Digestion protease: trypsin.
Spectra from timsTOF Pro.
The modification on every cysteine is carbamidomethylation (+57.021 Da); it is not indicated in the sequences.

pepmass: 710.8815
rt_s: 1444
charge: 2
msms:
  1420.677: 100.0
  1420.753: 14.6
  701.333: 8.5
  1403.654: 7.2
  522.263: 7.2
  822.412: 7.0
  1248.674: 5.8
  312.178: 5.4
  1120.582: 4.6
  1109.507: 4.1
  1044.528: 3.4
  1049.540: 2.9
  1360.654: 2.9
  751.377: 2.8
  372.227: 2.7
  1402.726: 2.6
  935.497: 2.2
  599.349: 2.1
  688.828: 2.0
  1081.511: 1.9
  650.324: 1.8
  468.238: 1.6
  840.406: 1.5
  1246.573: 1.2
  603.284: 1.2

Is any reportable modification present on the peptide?
None.

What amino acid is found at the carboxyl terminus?
Residue: arginine (R).

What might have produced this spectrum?
ATKANLATFEAQR 99%

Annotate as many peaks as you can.
ion	m/z
b4	372.227
b6	599.349
y5	650.324
y6	751.377
y7	822.412
y8	935.497
y9	1049.540
y10	1120.582
y11	1248.674
prec	1420.753

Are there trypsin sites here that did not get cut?
The sequence shows 1: after K3.